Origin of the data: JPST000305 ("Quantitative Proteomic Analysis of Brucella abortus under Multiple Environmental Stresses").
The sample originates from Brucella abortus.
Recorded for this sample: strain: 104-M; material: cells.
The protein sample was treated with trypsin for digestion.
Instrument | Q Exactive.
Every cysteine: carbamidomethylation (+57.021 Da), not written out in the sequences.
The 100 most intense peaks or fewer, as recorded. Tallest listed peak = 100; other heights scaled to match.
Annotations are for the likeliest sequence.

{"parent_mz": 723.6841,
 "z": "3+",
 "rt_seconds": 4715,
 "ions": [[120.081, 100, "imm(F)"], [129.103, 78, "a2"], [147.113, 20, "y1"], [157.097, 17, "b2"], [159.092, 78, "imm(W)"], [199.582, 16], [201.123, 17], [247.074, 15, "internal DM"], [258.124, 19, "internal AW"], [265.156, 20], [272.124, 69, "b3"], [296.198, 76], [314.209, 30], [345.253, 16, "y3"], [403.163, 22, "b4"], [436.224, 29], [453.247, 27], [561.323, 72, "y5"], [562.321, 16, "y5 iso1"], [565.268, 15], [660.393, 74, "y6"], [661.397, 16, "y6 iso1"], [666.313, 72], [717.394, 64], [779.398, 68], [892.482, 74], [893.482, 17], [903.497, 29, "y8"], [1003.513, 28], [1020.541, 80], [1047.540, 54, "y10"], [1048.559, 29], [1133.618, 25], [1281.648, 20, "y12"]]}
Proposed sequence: GVDMVAWESFGSGWVTDVVK
Estimated confidence: 0.99
Mods: none
Formula: C99H145N23O30S
Share of listed intensity explained: 51%
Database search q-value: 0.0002
Protein: phosphoserine transaminase (serC, Q57BJ3)
Residues: 92-111
Stretches of unproven order: G1-V2, V5-E8, S9-F10, G11-S12, G13-W14, T16-D17
Likely also present: LSLLQLITETGMK (2+), giving 201.123: b2 | 314.209: b3 | 436.224: y4 | 565.268: y5 | 666.313: y6 | 779.398: y7 | 892.482: y8 | 1020.541: y9 | 1133.618: y10